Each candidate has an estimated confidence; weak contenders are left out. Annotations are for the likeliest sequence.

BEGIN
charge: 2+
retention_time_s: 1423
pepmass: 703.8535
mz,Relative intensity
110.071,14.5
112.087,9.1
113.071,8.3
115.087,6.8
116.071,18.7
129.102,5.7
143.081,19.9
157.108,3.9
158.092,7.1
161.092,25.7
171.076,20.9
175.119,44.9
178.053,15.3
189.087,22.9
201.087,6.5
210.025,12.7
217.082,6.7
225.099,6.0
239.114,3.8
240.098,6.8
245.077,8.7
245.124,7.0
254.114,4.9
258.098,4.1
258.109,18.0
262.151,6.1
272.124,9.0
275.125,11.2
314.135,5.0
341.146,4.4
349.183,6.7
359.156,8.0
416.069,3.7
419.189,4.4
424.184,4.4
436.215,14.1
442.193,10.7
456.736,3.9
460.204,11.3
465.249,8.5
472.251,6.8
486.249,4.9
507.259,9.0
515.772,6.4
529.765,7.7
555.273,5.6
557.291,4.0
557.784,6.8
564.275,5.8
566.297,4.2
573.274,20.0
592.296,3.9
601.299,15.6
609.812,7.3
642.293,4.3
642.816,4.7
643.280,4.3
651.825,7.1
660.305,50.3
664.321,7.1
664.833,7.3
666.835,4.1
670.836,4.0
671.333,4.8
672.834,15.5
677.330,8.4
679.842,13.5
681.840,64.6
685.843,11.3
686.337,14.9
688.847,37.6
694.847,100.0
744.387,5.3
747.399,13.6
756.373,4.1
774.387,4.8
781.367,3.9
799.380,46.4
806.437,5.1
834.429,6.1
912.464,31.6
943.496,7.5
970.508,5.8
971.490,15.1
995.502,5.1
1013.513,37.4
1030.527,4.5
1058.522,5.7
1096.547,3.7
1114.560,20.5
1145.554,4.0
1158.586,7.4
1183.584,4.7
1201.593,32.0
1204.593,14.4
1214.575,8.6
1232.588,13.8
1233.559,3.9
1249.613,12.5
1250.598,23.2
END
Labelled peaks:
110.071: imm. H
112.087: imm. R-NH3
157.108: y(1)-H2O
158.092: y(1)-NH3
161.092: a(2)
171.076: b(2)-H2O
175.119: y(1)
189.087: b(2)
225.099: int. SH
245.124: y(2)-NH3
258.109: b(3)-H2O
262.151: y(2)
349.183: y(3)
359.156: b(4)-H2O
419.189: y(4)-NH3
436.215: y(4)
456.736: y(8)-NH3²⁺
460.204: b(5)-H2O
465.249: y(8)²⁺
486.249: b(9)²⁺
507.259: y(9)-NH3²⁺
515.772: y(9)²⁺
529.765: b(10)²⁺
557.291: y(10)-H2O²⁺
557.784: y(10)-NH3²⁺
564.275: b(11)-H2O²⁺
566.297: y(10)²⁺
573.274: y(5)
601.299: y(11)-NH3²⁺
609.812: y(11)²⁺
642.293: y(6)-H2O
643.280: y(6)-NH3
651.825: y(12)-NH3²⁺
660.305: y(6)
694.847: precursor-H2O²⁺
747.399: b(7)
799.380: y(7)-NH3
806.437: a(8)
834.429: b(8)
912.464: y(8)-NH3
943.496: a(9)
971.490: b(9)
1013.513: y(9)-NH3
1030.527: a(10)
1058.522: b(10)
1114.560: y(10)-NH3
1145.554: b(11)
1201.593: y(11)-NH3
1204.593: a(12)
1214.575: b(12)-H2O
1232.588: b(12)
Peptide call: STSTTIRSHSSSR (firm, 99%)
PTMs: none
Formula: C54H95N21O23
Monoisotopic mass: 1405.6910 Da
Cleavages seen: 10 of 12
Neutral mass: 1405.692 Da
Stretches of unproven order: S1-T2, I6-R7

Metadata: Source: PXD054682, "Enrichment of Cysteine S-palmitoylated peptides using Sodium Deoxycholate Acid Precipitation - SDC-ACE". The study's record names Acyrthosiphon pisum and Mus musculus. Experimental condition: material: tissue membrane protein fraction (pooled TMT mix of six tissues); tmt channels: kidney, heart, brain, liver, brown adipose tissue, white adipose tissue (2 replicates each), tissue mixture; extract: SDC-ACE enriched de-palmitoylated peptides; method: TMTpro labelling, high pH RP fractionation, Orbitrap Exploris 480, HCD; fraction: high pH fraction 02. The protein sample was treated with trypsin for digestion. The experiment used HCD for fragmentation.